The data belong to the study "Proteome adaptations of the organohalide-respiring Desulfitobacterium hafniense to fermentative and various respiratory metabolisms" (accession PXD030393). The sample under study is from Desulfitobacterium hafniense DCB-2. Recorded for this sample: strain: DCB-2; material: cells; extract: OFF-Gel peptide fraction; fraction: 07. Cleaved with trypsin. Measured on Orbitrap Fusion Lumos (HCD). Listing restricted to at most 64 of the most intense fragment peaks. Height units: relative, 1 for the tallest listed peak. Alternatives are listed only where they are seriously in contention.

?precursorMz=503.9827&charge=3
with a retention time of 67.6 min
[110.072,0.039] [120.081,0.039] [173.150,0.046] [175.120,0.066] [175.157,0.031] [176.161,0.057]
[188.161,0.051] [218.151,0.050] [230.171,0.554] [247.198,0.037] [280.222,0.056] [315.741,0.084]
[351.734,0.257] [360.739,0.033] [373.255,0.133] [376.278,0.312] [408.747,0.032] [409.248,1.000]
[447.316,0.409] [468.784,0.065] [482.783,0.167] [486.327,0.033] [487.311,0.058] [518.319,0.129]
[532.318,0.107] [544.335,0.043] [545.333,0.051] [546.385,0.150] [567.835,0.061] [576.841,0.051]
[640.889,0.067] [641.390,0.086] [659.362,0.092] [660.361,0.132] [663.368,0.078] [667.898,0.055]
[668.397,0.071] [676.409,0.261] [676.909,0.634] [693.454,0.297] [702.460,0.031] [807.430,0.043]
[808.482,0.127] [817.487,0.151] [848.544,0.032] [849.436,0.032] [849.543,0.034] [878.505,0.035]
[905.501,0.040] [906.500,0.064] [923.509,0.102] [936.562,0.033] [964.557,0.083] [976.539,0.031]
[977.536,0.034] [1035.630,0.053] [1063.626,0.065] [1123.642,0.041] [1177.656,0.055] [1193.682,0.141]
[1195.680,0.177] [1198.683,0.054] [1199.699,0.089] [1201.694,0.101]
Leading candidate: [TMT6plex]-K[TMT6plex]DDFVAK[TMT6plex], probability 99%
Intensity explained: 53%
Bond coverage: 6 of 6
Neutral mass: 1508.926 Da
Residues whose order the peaks leave open: none
Ions assigned: 120.081 is immonium F, 230.171 is cleaved tag, 351.734 is b2++, 376.278 is y1, 409.248 is b3++, 447.316 is y2, 482.783 is b4++, 532.318 is b5++, 546.385 is y3, 567.835 is b6++, 693.454 is y4, 702.460 is b2, 808.482 is y5, 817.487 is b3, 905.501 is y6-H2O, 923.509 is y6, 936.562 is a4, 964.557 is b4, 1035.630 is a5, 1063.626 is b5